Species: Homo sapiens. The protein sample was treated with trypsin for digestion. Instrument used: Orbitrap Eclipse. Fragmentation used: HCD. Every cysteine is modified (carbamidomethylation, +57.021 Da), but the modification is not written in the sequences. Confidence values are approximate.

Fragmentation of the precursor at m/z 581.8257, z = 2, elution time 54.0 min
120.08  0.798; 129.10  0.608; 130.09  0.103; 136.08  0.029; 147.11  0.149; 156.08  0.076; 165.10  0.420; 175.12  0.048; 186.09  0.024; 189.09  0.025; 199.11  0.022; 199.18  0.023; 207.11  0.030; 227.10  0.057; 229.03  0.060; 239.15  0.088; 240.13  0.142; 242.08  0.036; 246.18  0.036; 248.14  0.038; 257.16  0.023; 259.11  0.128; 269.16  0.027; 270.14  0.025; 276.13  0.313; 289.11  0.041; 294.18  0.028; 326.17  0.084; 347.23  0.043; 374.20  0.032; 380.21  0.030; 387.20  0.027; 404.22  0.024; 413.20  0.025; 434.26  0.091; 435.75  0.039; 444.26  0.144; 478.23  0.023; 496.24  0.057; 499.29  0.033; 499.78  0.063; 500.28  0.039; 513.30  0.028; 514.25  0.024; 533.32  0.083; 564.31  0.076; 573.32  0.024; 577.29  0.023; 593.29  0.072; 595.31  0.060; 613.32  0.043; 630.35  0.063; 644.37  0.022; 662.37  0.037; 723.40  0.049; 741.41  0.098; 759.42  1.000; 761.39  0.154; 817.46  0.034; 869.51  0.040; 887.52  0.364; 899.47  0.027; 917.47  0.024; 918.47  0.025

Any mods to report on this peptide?
Negative.

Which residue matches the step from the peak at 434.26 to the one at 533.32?
Gap 99.06: valine (V), residue mass 99.07.

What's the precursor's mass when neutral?
Applying (m/z − 1.00728) × 2 yields 1161.637 Da.

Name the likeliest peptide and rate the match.
FQKPEVSTVK (confidence 99%)

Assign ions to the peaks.
147.11 y1 +K, 246.18 y2 +V, 347.23 y3 +T, 434.26 y4 +S, 533.32 y5 +V, 662.37 y6 +E, 759.42 y7 +P, 380.21 y7++, 887.52 y8 +K, 444.26 y8++, 276.13 b2 +FQ, 404.22 b3 +K, 917.47 b8, 129.10 y1-H2O, 130.09 y1-NH3, 644.37 y6-H2O, 741.41 y7-H2O, 869.51 y8-H2O, 435.75 y8-NH3++, 499.29 y9-H2O++, 499.78 y9-NH3++, 259.11 b2-NH3, 387.20 b3-NH3, 899.47 b8-H2O, 248.14 a2, 573.32 precursor-NH3++, 189.09 int. ST, 199.11 int. PE-CO, 227.10 int. PE, 257.16 int. QK, 326.17 int. PEV, 413.20 int. PEVS, 514.25 int. PEVST, 613.32 int. PEVSTV, 120.08 immonium F, 918.47 b8 isotope

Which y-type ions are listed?
y1, y2, y3, y4, y5, y6, y7 and y8.

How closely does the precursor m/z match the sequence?
With a calculated m/z of 581.8270, the error comes to -2.2 ppm.

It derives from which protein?
Heat shock 70 kDa protein 12A (HSPA12A, O43301), residues 467 to 476.

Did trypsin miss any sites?
Missed cleavages: none.